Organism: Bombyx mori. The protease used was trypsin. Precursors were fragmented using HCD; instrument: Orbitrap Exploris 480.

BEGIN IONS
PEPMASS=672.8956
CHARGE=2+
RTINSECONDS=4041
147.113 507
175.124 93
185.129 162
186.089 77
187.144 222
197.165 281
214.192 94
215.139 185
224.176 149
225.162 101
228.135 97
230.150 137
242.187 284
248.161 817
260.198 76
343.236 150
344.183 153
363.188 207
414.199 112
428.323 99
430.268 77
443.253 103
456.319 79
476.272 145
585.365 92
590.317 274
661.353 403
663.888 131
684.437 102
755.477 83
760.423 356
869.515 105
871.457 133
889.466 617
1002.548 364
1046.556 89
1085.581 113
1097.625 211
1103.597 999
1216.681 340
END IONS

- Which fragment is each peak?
  y1	147.113
int(AN)	186.089
int(LT-CO)	187.144
a2	214.192
int(LT)	215.139
b2-H2O	224.176
b2-NH3	225.162
int(NL)	228.135
y2-H2O	230.150
b2	242.187
y2	248.161
b3	343.236
int(TIE)	344.183
y3	363.188
int(EVAN)	414.199
a4	428.323
int(TIEV)	443.253
b4	456.319
y4	476.272
b5	585.365
y5	590.317
y6	661.353
precursor-H2O++	663.888
b6	684.437
y7	760.423
b8	869.515
y8-H2O	871.457
y8	889.466
y9	1002.548
y10-H2O	1085.581
b10	1097.625
y10	1103.597
y11	1216.681

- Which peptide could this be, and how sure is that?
  KLTIEVANLDTK
Confidence in the match: 0.90

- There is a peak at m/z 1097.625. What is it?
  That peak, m/z 1097.625, is b10: the first 10 residues (KLTIEVANLD), charge 1+.